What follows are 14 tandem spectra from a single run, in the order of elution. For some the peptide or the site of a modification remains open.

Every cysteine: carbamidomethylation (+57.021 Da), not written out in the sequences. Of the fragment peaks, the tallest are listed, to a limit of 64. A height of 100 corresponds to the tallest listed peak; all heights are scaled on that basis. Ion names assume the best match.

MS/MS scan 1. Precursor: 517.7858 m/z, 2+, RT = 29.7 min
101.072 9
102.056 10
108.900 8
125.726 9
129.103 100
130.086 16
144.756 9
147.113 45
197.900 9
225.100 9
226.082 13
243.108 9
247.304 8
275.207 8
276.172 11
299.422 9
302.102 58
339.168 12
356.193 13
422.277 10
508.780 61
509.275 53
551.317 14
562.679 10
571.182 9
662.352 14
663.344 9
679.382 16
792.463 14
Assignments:
* 101.07 = a1
* 102.06 = imm E
* 129.10 = y1-18
* 130.09 = y1-17
* 147.11 = y1
* 225.10 = b2-18
* 226.08 = b2-17
* 243.11 = b2
* 275.21 = y2
* 276.17 = int(FK)
* 339.17 = b3-17
* 356.19 = b3
* 422.28 = y3
* 508.78 = prec-18(2+)
* 509.28 = prec-17(2+)
* 551.32 = y4
* 662.35 = y5-17
* 679.38 = y5
* 792.46 = y6
Best hit: QNLQEFKK (confidence 0.99)

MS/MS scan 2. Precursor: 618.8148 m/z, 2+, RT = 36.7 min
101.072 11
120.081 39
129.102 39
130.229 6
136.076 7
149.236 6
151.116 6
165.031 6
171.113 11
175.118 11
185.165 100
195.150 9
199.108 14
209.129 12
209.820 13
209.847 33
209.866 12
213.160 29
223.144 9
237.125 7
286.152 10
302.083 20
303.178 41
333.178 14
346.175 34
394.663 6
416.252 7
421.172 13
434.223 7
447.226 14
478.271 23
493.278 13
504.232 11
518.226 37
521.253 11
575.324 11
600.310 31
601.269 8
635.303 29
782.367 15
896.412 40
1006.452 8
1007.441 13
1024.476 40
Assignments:
* 101.07 = imm Q
* 120.08 = imm F
* 185.17 = a2
* 195.15 = b2-18
* 213.16 = b2
* 333.18 = y3
* 434.22 = y4
* 504.23 = y5-17
* 521.25 = y5
* 635.30 = y6
* 782.37 = y7
* 896.41 = y8
* 1006.45 = y9-18
* 1007.44 = y9-17
* 1024.48 = y9
Best hit: VIQNFNSTKGE (confidence 0.99)

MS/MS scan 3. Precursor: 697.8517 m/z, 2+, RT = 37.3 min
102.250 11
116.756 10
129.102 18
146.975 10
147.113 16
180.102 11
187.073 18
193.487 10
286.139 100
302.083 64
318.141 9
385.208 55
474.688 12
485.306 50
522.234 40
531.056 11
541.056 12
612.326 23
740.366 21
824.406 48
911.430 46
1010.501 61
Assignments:
* 187.07 = b2
* 286.14 = b3
* 385.21 = b4
* 612.33 = y6
* 824.41 = y8
* 911.43 = y9
* 1010.50 = y10
Best hit: DAVVVSPDHGGVSR (confidence 0.90)

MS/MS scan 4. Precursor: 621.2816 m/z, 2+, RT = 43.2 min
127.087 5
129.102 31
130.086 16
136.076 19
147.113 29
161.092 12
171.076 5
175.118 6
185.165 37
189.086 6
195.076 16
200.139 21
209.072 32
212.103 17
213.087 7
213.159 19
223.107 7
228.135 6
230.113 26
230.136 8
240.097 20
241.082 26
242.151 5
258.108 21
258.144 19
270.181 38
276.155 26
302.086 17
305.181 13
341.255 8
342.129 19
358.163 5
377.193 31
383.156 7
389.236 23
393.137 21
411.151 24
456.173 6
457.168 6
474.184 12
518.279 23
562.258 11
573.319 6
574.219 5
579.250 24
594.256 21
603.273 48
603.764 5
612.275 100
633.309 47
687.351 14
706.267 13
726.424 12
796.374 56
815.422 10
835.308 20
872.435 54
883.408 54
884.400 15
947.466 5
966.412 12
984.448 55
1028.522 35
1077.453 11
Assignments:
* 129.10 = y1-18
* 130.09 = y1-17
* 136.08 = imm Y
* 147.11 = y1
* 161.09 = int(TS-28)
* 171.08 = int(TS-18)
* 189.09 = int(TS)
* 230.11 = a2
* 240.10 = b2-18
* 241.08 = b2-17
* 258.11 = b2
* 258.14 = y2-18
* 276.16 = y2
* 342.13 = b3-17
* 358.16 = int(DEL)
* 389.24 = y3
* 518.28 = y4
* 612.28 = prec-18(2+)
* 633.31 = y5
* 706.27 = b6-18
* 796.37 = y6
* 835.31 = b7-18
* 883.41 = y7
* 966.41 = b8
* 984.45 = y8
* 1077.45 = b9-18
Best hit: QETSYDELEK (confidence 0.99)
Further peaks fit a co-eluting peptide: VIGVGGAGGNAVNR/2 at m/z 620.84, with y1 175.12, b2 213.16, b3 270.18, y7 687.35, y10 872.44, y12 1028.52

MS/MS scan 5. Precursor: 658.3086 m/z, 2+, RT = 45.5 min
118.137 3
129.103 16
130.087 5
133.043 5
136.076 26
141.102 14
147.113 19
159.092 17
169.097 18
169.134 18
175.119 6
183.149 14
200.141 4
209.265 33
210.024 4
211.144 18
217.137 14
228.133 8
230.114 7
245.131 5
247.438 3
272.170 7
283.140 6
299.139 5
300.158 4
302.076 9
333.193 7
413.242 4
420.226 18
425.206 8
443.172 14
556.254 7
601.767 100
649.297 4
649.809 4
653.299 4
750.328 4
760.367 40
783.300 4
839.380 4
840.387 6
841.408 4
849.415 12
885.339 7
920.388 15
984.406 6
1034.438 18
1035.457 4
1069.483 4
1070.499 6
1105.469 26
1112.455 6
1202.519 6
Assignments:
* 129.10 = y1-18
* 130.09 = y1-17
* 133.04 = imm C(cam)
* 141.10 = int(PA-28)
* 147.11 = y1
* 159.09 = imm W
* 169.10 = int(PA)
* 183.15 = a2
* 211.14 = b2
* 283.14 = int(PAN)
* 333.19 = y2
* 420.23 = y3
* 443.17 = int(PANC)
* 556.25 = b5
* 601.77 = y10(2+)
* 649.30 = prec-18(2+)
* 653.30 = b6
* 760.37 = y6
* 920.39 = y7
* 1034.44 = y8
* 1105.47 = y9
* 1202.52 = y10
Best hit: IPANCPQDSWK (confidence 0.99)

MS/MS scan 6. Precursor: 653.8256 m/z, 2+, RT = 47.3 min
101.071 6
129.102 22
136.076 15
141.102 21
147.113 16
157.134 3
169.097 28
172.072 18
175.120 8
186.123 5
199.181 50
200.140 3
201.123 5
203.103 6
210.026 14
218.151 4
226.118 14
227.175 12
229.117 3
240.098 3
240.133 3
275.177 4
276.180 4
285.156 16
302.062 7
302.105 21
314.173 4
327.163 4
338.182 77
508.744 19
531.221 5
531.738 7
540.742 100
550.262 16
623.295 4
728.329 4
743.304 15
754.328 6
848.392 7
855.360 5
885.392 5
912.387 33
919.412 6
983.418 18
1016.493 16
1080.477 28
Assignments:
* 136.08 = imm Y
* 141.10 = int(PA-28)
* 169.10 = int(PA)
* 175.12 = y1
* 199.18 = a2
* 226.12 = int(PAG)
* 227.18 = b2
* 327.16 = int(PAGT)
* 338.18 = y2
* 508.74 = y10-64(2+)
* 531.22 = int(PAGTGM(ox))
* 531.74 = y10-18(2+)
* 540.74 = y10(2+)
* 550.26 = y4
* 848.39 = y8-64
* 855.36 = y7
* 912.39 = y8
* 983.42 = y9
* 1080.48 = y10
Best hit: IIPAGTGM(ox)PDYR (confidence 0.99)

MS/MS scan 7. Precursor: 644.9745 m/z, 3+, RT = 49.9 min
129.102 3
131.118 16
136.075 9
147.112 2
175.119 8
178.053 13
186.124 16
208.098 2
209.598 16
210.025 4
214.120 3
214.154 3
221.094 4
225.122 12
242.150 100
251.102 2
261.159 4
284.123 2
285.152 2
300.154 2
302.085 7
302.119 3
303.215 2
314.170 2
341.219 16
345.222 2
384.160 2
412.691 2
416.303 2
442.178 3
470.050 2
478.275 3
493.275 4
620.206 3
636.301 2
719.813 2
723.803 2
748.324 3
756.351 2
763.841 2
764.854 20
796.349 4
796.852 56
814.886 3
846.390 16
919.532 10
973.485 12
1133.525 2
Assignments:
* 129.10 = y1-18
* 147.11 = y1
* 214.15 = a2
* 225.12 = b2-17
* 242.15 = b2
* 300.15 = int(GEL)
* 302.12 = int(PGM(ox))
* 303.22 = y2
* 341.22 = b3
* 416.30 = y3
* 478.28 = b5-17
* 719.81 = y12(2+)
* 748.32 = y13(2+)
* 764.85 = y14-64(2+)
* 796.85 = y14(2+)
* 846.39 = y15(2+)
* 973.49 = y8
* 1133.53 = y9
Best hit: LQVPGM(ox)SACPNCGELRK (confidence 0.99)

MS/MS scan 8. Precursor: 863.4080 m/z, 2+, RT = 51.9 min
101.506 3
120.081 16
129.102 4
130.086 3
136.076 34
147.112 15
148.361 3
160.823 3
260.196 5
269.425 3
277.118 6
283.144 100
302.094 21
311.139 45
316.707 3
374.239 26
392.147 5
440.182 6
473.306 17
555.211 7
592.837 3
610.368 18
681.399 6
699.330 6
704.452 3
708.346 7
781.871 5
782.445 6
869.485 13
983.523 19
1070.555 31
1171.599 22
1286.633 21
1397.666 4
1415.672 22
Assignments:
* 120.08 = imm F
* 129.10 = y1-18
* 130.09 = y1-17
* 136.08 = imm Y
* 147.11 = y1
* 260.20 = y2
* 277.12 = int(FE)
* 283.14 = a2
* 311.14 = b2
* 374.24 = y3
* 392.15 = int(FED)
* 440.18 = b3
* 473.31 = y4
* 555.21 = b4
* 610.37 = y5
* 681.40 = y6
* 699.33 = y13-18(2+)
* 708.35 = y13(2+)
* 781.87 = y14(2+)
* 782.45 = y7
* 869.49 = y8
* 983.52 = y9
* 1070.56 = y10
* 1171.60 = y11
* 1286.63 = y12
* 1397.67 = y13-18
* 1415.67 = y13
Best hit: YFEDTSNSTAHVNLK (confidence 0.99)

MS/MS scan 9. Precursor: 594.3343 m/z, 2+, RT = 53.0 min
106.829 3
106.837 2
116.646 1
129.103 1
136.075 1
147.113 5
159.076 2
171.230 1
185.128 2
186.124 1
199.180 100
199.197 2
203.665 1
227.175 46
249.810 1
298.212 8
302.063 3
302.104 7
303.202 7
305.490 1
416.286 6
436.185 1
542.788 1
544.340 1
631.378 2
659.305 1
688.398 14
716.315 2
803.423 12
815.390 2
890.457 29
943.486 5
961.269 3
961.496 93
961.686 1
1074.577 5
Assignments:
* 129.10 = y1-18
* 147.11 = y1
* 159.08 = int(AS)
* 185.13 = int(IA)
* 199.18 = a2
* 227.18 = b2
* 298.21 = b3
* 303.20 = y3
* 416.29 = y4
* 544.34 = y5
* 631.38 = y6
* 688.40 = y7
* 803.42 = y8
* 890.46 = y9
* 943.49 = y10-18
* 961.50 = y10
* 1074.58 = y11
Best hit: LIASDGSQLGVK (confidence 0.99)

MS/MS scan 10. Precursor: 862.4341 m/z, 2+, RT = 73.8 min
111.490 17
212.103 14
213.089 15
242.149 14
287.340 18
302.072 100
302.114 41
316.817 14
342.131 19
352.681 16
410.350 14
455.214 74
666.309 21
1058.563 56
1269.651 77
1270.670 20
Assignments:
* 212.10 = int(PN)
* 213.09 = int(PD)
* 342.13 = int(PDE)
* 455.21 = b4
* 666.31 = b6
* 1058.56 = y10
* 1269.65 = y12
Best hit: LPDEPNPLTSGLSNNR (confidence 0.60)

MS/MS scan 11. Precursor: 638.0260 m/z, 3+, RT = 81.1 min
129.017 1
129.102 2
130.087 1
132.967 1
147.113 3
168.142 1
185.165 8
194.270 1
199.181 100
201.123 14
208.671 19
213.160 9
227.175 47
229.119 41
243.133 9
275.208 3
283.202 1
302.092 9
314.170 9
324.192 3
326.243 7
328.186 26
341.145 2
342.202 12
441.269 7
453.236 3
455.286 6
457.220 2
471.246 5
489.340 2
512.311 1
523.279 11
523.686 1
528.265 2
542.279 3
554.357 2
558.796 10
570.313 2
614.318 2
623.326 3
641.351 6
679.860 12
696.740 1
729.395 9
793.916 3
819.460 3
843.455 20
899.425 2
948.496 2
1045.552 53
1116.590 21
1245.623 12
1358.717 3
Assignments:
* 129.10 = y1-18
* 130.09 = y1-17
* 147.11 = y1
* 185.17 = int(IV-28)
* 199.18 = a2
* 201.12 = int(VE-28)
* 213.16 = int(IV)
* 227.18 = b2
* 229.12 = int(VE)
* 243.13 = int(LE)
* 275.21 = y2
* 314.17 = int(LEA)
* 324.19 = int(IVE-18)
* 326.24 = b3
* 328.19 = int(VEV)
* 341.15 = int(PEN)
* 342.20 = int(IVE)
* 441.27 = int(IVEV)
* 455.29 = b4
* 471.25 = int(EVLE)
* 489.34 = y4
* 523.28 = y9(2+)
* 554.36 = b5
* 558.80 = y10(2+)
* 614.32 = y11-18(2+)
* 623.33 = y11(2+)
* 679.86 = y12(2+)
* 729.40 = y13(2+)
* 793.92 = y14(2+)
* 819.46 = y7
* 843.46 = y15(2+)
* 948.50 = y8
* 1045.55 = y9
* 1116.59 = y10
* 1245.62 = y11
* 1358.72 = y12
Best hit: LIVEVLEAPENSETLKK (confidence 0.99)

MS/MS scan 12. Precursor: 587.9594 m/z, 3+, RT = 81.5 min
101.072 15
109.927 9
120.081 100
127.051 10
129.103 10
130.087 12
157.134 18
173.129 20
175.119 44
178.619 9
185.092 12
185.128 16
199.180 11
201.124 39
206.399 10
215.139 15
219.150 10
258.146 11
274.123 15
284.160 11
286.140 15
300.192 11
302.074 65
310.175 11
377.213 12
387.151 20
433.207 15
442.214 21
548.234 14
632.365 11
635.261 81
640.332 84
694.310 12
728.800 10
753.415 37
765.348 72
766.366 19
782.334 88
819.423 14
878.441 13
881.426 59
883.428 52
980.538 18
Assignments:
* 101.07 = imm Q
* 120.08 = imm F
* 175.12 = y1
* 286.14 = int(GDL)
* 377.21 = b7(2+)
* 433.21 = y3
* 548.23 = y4
* 635.26 = y5
* 640.33 = b6
* 753.42 = b7
* 782.33 = y6
* 980.54 = b9
Best hit: KGDLPELQVFSDEER (confidence 0.99)

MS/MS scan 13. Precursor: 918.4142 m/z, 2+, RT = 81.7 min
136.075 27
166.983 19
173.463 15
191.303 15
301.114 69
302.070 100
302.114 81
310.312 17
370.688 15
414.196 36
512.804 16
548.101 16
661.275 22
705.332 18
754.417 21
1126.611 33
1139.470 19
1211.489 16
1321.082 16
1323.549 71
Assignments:
* 301.11 = b3
* 414.20 = b4
* 661.28 = y5
* 1323.55 = y11
Best hit: NGEIVLADEFSPDNCR (confidence 0.90)

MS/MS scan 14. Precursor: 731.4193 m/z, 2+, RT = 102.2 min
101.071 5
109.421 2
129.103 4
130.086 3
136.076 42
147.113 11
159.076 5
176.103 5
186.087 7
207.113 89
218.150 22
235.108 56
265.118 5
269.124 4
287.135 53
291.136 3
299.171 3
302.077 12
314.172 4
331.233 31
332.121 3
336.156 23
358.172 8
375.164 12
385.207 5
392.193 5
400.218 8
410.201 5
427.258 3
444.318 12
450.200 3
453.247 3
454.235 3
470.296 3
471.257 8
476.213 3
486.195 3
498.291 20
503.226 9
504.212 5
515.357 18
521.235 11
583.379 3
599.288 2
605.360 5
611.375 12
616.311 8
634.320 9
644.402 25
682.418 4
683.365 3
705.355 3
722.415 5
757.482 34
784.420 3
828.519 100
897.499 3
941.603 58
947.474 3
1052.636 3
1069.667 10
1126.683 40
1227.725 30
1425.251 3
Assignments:
* 101.07 = imm Q
* 129.10 = y1-18
* 130.09 = y1-17
* 136.08 = imm Y
* 147.11 = y1
* 159.08 = int(TG)
* 186.09 = int(GQ)
* 207.11 = a2
* 218.15 = y2
* 235.11 = b2
* 265.12 = int(YT)
* 269.12 = int(TGQ-18)
* 287.14 = int(TGQ)
* 299.17 = int(GQI)
* 314.17 = int(ALE)
* 331.23 = y3
* 336.16 = b3
* 375.16 = b4-18
* 385.21 = int(ALEA)
* 400.22 = int(TGQI)
* 427.26 = int(IALE)
* 444.32 = y4
* 450.20 = int(YTGQ)
* 503.23 = b5-18
* 504.21 = b5-17
* 515.36 = y5
* 521.24 = b5
* 605.36 = y12-18(2+)
* 616.31 = b6-18
* 634.32 = b6
* 644.40 = y6
* 705.36 = b7
* 722.42 = prec-18(2+)
* 757.48 = y7
* 828.52 = y8
* 941.60 = y9
* 947.47 = b9
* 1052.64 = y10-17
* 1069.67 = y10
* 1126.68 = y11
* 1227.73 = y12
Best hit: AYTGQIALEAILAK (confidence 0.99)

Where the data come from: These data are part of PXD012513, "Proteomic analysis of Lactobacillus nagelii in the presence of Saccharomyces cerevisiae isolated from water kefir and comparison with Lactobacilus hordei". The sample: organism: Liquorilactobacillus hordei; strain: TMW 1.1822; material: whole culture cells; treatment: none (single culture); time: 10 hour; medium: water kefir medium. Protein digestion was performed with trypsin. The instrument was Q Exactive HF, and the fragmentation method was HCD.